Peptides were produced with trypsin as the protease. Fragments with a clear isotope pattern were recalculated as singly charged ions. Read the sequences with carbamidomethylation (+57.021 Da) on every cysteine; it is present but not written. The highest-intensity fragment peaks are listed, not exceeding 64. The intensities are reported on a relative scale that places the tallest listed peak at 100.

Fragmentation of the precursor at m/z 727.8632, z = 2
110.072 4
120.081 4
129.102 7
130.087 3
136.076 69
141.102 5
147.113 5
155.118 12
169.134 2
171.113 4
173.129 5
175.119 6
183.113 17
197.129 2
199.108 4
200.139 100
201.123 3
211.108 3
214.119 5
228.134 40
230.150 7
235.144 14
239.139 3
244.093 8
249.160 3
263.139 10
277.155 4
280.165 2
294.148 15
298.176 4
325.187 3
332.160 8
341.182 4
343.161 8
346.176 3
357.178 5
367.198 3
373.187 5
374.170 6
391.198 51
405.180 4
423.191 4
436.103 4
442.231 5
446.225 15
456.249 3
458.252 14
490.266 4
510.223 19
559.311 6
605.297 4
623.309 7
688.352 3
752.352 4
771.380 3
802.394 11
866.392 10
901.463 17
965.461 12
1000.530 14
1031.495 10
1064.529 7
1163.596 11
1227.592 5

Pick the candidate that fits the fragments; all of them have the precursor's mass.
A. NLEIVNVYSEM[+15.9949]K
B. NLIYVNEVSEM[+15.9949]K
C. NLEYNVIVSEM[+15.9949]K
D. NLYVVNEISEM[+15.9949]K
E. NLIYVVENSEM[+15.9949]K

Answer: D
How many b and y ions does each candidate match? 7 for A, 6 for B, 7 for C, 13 for D and 6 for E.

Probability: 99%
Assigned peaks:
mz,ion
147.113,y1
294.148,y2
423.191,y3
510.223,y4
623.309,y5
752.352,y6
866.392,y7
965.461,y8
1064.529,y9
1227.592,y10
228.134,b2
391.198,b3
490.266,b4
129.102,y1-H2O
130.087,y1-NH3
230.150,y2-CH4SO
405.180,y3-H2O
446.225,y4-CH4SO
559.311,y5-CH4SO
605.297,y5-H2O
688.352,y6-CH4SO
802.394,y7-CH4SO
901.463,y8-CH4SO
1000.530,y9-CH4SO
1163.596,y10-CH4SO
211.108,b2-NH3
373.187,b3-H2O
374.170,b3-NH3
200.139,a2
173.129,int. IS-CO
183.113,int. IS-H2O
201.123,int. IS
214.119,int. VN
235.144,int. YV-CO
244.093,int. NE
249.160,int. LY-CO
263.139,int. YV
277.155,int. LY
343.161,int. VNE
357.178,int. NEI
442.231,int. VVNE
456.249,int. VNEI
136.076,imm. Y